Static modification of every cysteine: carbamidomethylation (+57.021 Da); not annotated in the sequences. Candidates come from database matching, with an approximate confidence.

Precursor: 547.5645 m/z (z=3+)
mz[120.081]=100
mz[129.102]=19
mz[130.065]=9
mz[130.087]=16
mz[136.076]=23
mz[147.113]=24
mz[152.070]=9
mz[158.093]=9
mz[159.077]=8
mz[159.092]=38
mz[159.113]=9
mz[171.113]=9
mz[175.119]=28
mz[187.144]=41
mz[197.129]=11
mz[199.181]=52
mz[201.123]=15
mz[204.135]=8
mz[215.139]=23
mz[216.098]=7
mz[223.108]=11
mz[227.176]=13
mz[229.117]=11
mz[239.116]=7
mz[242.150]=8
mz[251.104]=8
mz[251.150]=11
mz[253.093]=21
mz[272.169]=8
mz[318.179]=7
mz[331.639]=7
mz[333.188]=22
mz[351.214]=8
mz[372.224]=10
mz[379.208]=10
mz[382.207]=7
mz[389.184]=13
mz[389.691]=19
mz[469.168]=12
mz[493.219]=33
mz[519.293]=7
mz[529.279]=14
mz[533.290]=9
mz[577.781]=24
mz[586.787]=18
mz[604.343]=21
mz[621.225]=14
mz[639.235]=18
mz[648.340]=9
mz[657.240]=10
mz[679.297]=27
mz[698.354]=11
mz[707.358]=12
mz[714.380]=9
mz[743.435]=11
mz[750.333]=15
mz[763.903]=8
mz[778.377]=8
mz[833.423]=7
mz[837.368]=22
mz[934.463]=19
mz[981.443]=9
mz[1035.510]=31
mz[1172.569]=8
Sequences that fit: {"HDTDSTFSAWCTGR": "99%"}
Modified residues: only the fixed ones | Molecular formula: C68H97N21O25S | Matched intensity: 34% | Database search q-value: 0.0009 | Residues whose order the peaks leave open: H1-D2, T3-D4, S5-F7, T12-G13
Assigned peaks: 120.081: F immonium, 158.093: y1-NH3+, 159.092: W immonium, 175.119: y1+, 253.093: b2+, 331.639: y5-NH3++, 333.188: y3+, 469.168: b4+, 493.219: y4+, 639.235: b6-H2O+, 679.297: y5+, 750.333: y6+, 837.368: y7+
Looks chimeric with: ILGALHTTNDGTISAR (3+), giving 227.176: b2+, 604.343: y6+, 934.463: y9+, 1035.510: y10+, 1172.569: y11+

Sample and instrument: Species listed for the study: Caenorhabditis elegans and Homo sapiens. Proteolytic enzyme: trypsin. MS/MS on Q Exactive HF, fragmentation by HCD.